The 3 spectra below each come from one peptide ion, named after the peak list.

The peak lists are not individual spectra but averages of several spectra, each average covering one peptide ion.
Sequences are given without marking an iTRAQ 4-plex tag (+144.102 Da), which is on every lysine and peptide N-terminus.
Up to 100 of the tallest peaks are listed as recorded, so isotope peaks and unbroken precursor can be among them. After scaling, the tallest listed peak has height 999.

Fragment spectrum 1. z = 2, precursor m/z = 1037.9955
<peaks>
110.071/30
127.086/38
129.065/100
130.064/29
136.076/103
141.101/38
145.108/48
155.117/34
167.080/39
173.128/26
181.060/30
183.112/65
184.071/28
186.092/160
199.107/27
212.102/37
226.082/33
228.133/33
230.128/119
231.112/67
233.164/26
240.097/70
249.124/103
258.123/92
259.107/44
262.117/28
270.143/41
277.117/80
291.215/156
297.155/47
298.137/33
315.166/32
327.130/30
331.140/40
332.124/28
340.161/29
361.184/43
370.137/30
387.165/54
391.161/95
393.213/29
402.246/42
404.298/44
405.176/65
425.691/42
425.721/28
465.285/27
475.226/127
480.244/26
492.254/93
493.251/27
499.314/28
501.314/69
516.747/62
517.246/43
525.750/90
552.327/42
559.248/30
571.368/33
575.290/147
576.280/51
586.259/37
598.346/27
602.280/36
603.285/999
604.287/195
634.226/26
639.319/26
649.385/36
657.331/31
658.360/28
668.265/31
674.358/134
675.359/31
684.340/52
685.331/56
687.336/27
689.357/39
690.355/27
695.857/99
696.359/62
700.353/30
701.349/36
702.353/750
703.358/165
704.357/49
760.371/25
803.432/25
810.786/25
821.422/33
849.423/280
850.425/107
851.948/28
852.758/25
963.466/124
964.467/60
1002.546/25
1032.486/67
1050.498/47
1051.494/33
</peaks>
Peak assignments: 361.184: b2 +SE, 475.226: b3 +N, 603.285: b4 +Q, 702.353: b5 +V, 849.423: b6 +F, 963.466: b7 +N, 1050.498: b8 +S, 391.161: y3-H2O, 586.259: b4-NH3, 684.340: b5-H2O, 685.331: b5-NH3, 1032.486: b8-H2O, 575.290: a4, 674.358: a5, 821.422: a6, 228.133: int(QV), 249.124: int(FE-CO), 259.107: int(FE-H2O), 262.117: int(FN), 277.117: int(FE), 297.155: int(NSL-H2O), 315.166: int(NSL), 387.165: int(FEQ-H2O), 405.176: int(FEQ), 145.108: cleaved tag, 604.287: b4 isotope, 675.359: a5 isotope, 703.358: b5 isotope, 704.357: b5 2nd isotope, 850.425: b6 isotope, 964.467: b7 isotope, 1051.494: b8 isotope
Ranking: {"SENQVFNSLNIFEQFD": 0.99}
Calculated monoisotopic mass: 2073.9765 Da
Bonds covered: 7 of 15

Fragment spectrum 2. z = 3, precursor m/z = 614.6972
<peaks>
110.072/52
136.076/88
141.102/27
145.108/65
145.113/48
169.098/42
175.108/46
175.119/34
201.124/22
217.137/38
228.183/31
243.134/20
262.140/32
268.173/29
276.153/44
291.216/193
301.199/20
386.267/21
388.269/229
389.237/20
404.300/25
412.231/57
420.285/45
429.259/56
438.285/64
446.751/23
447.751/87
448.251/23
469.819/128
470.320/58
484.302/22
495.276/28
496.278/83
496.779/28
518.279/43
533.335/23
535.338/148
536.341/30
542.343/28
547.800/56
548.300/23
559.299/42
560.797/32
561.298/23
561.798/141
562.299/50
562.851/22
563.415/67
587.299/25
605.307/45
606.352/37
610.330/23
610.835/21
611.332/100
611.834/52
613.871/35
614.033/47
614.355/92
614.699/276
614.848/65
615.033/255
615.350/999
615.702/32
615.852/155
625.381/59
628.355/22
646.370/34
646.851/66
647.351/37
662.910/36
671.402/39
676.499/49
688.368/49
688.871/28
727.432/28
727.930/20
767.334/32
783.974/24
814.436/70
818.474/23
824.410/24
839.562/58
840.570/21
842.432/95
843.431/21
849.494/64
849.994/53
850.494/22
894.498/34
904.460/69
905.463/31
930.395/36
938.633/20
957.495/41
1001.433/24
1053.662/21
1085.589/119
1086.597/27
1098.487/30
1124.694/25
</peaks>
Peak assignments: 291.216: y1 +K, 563.415: y2 +K, 676.499: y3 +I, 839.562: y4 +Y, 420.285: y4++, 938.633: y5 +V, 469.819: y5++, 1053.662: y6 +D, 1124.694: y7 +A, 562.851: y7++, 662.910: y9++ +SL, 727.432: y10++ +E, 783.974: y11++ +I, 276.153: b1 +M, 389.237: b2 +I, 518.279: b3 +E, 605.307: b4 +S, 904.460: b7 +LAD, 587.299: b4-H2O, 614.699: parent+++, 136.076: immonium Y, 145.108: cleaved tag, 470.320: y5++ isotope, 615.033: parent+++ isotope, 727.930: y10++ isotope, 840.570: y4 isotope, 905.463: b7 isotope
Ranking: {"MIESLADVYIKK": 0.99}
Calculated monoisotopic mass: 1841.0698 Da
Bonds covered: 11 of 11

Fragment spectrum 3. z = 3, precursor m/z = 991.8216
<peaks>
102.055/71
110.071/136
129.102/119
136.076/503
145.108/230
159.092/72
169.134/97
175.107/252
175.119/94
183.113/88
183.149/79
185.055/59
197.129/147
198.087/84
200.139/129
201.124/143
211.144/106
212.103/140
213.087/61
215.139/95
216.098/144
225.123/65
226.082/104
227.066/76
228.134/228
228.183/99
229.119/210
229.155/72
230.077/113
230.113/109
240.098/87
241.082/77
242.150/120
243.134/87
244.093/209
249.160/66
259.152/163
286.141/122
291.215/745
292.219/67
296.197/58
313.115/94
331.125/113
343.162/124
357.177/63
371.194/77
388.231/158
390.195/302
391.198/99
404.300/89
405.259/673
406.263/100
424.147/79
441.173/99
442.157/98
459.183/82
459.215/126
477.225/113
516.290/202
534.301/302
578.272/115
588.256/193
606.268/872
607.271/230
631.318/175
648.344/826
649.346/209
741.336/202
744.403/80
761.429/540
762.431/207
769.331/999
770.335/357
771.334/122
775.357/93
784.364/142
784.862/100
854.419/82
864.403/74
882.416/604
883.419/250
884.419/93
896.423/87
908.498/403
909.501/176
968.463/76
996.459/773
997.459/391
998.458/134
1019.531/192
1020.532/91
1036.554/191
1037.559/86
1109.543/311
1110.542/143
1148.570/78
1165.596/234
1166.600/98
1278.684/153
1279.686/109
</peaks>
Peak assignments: 291.215: y1 +K, 405.259: y2 +N, 534.301: y3 +E, 648.344: y4 +N, 761.429: y5 +L, 908.498: y6 +F, 1036.554: y7 +Q, 1165.596: y8 +E, 1278.684: y9 +L, 259.152: b1 +N, 390.195: b2 +M, 477.225: b3 +S, 606.268: b4 +E, 769.331: b5 +Y, 882.416: b6 +L, 996.459: b7 +N, 1109.543: b8 +I, 388.231: y2-NH3, 516.290: y3-H2O, 631.318: y4-NH3, 744.403: y5-NH3, 1019.531: y7-NH3, 1148.570: y8-NH3, 459.215: b3-H2O, 588.256: b4-H2O, 864.403: b6-H2O, 578.272: a4, 741.336: a5, 854.419: a6, 968.463: a7, 198.087: int(NT-H2O), 200.139: int(LN-CO), 212.103: int(TQ-H2O), 215.139: int(LE-CO), 216.098: int(NT), 225.123: int(LE-H2O), 228.134: int(LN), 230.077: int(DN), 230.113: int(TQ), 242.150: int(IQ), 243.134: int(LE), 244.093: int(QD), 313.115: int(DNT-H2O), 331.125: int(DNT), 357.177: int(IQD), 371.194: int(QLE), 391.198: int(YLN), 459.183: int(QDNT), 102.055: immonium E, 136.076: immonium Y, 145.108: cleaved tag, 292.219: y1 isotope, 406.263: y2 isotope, 607.271: b4 isotope, 649.346: y4 isotope, 762.431: y5 isotope, 770.335: b5 isotope, 771.334: b5 2nd isotope, 883.419: b6 isotope, 884.419: b6 2nd isotope, 909.501: y6 isotope, 997.459: b7 isotope, 998.458: b7 2nd isotope, 1020.532: y7-NH3 isotope, 1037.559: y7 isotope, 1110.542: b8 isotope, 1166.600: y8 isotope, 1279.686: y9 isotope
Ranking: {"NMSEYLNIQDNTQLEQFLNENK": 0.99}
Calculated monoisotopic mass: 2972.4429 Da
Bonds covered: 17 of 21

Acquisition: Species: Plasmodium falciparum. The fragmentation method was HCD.